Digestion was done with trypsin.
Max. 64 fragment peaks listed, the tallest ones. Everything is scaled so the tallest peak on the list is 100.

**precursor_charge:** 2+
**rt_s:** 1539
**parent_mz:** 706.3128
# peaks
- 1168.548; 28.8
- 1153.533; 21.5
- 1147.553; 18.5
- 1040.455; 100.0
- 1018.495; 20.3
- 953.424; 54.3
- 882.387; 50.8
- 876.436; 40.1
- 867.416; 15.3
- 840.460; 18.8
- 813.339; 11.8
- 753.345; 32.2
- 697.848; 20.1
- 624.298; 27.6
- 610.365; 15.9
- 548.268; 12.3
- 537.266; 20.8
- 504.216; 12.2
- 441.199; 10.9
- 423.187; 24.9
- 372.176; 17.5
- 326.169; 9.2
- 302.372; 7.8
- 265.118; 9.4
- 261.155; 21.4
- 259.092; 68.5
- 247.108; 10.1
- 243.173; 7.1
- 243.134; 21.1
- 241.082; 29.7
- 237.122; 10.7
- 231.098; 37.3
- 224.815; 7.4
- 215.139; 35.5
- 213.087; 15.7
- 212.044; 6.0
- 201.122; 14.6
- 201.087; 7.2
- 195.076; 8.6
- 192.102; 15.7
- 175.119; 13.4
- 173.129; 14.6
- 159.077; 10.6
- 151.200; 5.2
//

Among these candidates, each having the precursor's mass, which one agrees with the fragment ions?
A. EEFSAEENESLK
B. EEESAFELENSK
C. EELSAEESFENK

It is C, EELSAEESFENK. Count the b and y ions that match: 2 for A, 2 for B and 10 for C.

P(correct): 99%
Fragment annotation: int. SA 159.077; int. LS-CO 173.129; int. AE 201.087; int. LS 201.122; int. EL-CO 215.139; a2 231.098; b2-H2O 241.082; int. EL 243.134; b2 259.092; y2 261.155; b3 372.176; b4-H2O 441.199; y4 537.266; y5 624.298; y6 753.345; y7 882.387; y8 953.424; y9 1040.455; y10 1153.533